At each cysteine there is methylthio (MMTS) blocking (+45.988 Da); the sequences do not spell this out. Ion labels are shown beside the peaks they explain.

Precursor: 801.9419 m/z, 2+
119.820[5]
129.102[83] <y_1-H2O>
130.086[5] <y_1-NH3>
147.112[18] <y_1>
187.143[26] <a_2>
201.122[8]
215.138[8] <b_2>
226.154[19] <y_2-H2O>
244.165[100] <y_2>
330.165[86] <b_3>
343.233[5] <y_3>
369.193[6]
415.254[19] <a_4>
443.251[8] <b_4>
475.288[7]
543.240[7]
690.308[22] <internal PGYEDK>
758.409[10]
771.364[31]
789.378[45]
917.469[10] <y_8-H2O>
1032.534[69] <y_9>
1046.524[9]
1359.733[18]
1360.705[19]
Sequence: TLDIKPGYEDKVPK 99%
Molecular formula: C73H119N17O23
Error: +1.7 ppm
Explained intensity: 74%
Cleavages seen: 7 of 13
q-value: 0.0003
Protein match: ATP-dependent permease PDR12 (PDR12, Q02785)
Position in protein: 416-429
Species: Saccharomyces cerevisiae
Stretches of unproven order: T1-L2, P6-K11

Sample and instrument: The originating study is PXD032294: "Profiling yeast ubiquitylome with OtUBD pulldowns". Sample source (organism): Saccharomyces cerevisiae. Conditions of this sample: material: whole cell lysate, affinity pulldown eluate; medium: YPD; time: mid-exponential phase. The enzyme used for digestion was trypsin. What were the spectra measured on? Q Exactive.